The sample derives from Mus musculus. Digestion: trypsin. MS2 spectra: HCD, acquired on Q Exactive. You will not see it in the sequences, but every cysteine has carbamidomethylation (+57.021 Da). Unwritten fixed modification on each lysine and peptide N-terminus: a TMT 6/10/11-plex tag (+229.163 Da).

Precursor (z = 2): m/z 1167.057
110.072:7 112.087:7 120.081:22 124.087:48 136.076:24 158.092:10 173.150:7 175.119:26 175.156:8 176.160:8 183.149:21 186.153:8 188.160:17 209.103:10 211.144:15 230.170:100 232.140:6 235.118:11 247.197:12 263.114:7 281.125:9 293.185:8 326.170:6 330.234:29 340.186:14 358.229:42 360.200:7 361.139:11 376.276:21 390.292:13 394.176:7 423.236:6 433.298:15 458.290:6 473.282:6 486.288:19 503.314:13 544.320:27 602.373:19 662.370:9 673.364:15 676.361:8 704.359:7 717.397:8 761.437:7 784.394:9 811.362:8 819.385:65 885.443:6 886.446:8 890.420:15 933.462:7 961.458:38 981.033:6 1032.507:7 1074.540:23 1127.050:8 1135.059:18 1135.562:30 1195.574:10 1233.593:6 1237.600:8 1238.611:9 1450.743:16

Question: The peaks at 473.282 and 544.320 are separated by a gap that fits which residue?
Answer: Taking the difference yields 71.038, in agreement with alanine (A), residue mass 71.037.

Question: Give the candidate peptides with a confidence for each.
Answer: QQW(diox)DAAIYFM(ox)EEALQGR, probability 90%

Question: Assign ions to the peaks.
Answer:
ion	m/z
imm. R-NH3	112.09
imm. F	120.08
imm. Y	136.08
y1-NH3+	158.09
y1+	175.12
cleaved tag	230.17
y2+	232.14
a1+	330.23
b1+	358.23
y3+	360.20
a2+	458.29
y4+	473.28
b2+	486.29
y5+	544.32
y6+	673.36
a3+	676.36
b3+	704.36
y7-H2O+	784.39
b4+	819.39
y8-CH4SO+	885.44
b5+	890.42
a6+	933.46
b6+	961.46
y9-CH4SO+	1032.51
b7+	1074.54
prec-CH4SO++	1135.06
prec-CH4SO++ 13C	1135.56
y10-CH4SO+	1195.57
b8+	1237.60
b8+ 13C	1238.61
y13-CH4SO+	1450.74

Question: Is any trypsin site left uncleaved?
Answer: None.

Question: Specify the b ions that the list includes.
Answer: b1, b2, b3, b4, b5, b6, b7 and b8.

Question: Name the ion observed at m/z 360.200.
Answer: That peak, m/z 360.200, is y3+: the last 3 residues (QGR), charge 1+.

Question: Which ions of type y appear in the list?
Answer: y1, y2, y3, y4, y5 and y6.